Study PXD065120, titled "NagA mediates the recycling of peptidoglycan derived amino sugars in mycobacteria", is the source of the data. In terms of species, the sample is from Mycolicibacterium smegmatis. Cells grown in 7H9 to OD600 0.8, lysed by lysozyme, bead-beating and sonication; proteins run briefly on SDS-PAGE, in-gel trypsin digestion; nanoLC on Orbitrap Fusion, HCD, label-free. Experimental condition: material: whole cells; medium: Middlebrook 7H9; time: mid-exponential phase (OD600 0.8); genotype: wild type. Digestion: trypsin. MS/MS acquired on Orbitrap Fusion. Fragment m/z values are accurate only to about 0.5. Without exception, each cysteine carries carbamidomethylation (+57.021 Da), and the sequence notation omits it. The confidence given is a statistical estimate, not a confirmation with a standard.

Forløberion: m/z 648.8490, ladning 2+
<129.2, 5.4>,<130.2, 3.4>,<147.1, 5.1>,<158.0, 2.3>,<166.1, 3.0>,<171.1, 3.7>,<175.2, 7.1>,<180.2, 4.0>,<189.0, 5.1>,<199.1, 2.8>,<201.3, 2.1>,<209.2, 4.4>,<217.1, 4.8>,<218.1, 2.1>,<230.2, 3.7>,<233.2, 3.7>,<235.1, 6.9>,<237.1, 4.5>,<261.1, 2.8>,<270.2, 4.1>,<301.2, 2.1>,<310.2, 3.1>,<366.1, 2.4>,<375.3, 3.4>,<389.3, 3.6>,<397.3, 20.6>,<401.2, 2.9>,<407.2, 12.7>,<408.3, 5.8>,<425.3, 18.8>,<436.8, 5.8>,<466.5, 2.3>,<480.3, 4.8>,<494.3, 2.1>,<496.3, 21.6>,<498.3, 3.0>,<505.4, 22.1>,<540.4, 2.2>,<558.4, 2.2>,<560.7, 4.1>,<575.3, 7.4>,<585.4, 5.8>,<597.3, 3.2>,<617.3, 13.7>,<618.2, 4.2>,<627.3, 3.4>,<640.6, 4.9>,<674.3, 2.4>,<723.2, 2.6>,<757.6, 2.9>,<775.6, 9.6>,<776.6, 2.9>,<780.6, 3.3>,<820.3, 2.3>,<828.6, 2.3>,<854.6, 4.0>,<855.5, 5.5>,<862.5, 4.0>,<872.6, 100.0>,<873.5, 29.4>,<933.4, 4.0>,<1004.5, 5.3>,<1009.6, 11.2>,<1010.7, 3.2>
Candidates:
1. STVHPTVAEVTR (99%)
Calculated mass: 1295.6834 Da; Precursor mass error: +0.1 ppm; Share of listed intensity explained: 65%; Protein match: Phosphogluconate dehydratase (edd, A0QP89); Protein positions: 2-13; Precursor neutral mass: 1295.683 Da
Fragment annotation: 171.1 -> b2-H2O+, 175.2 -> y1+, 189.0 -> b2+, 270.2 -> b3-H2O+, 375.3 -> y3+, 397.3 -> a4+, 407.2 -> b4-H2O+, 425.3 -> b4+, 436.8 -> y8++, 494.3 -> a5+, 496.3 -> y9-H2O++, 505.4 -> y9++, 558.4 -> y5-NH3+, 575.3 -> y5+, 775.6 -> y7+, 776.6 -> y7+ iso1, 854.6 -> y8-H2O+, 855.5 -> y8-NH3+, 872.6 -> y8+, 873.5 -> y8+ iso1, 1009.6 -> y9+, 1010.7 -> y9+ iso1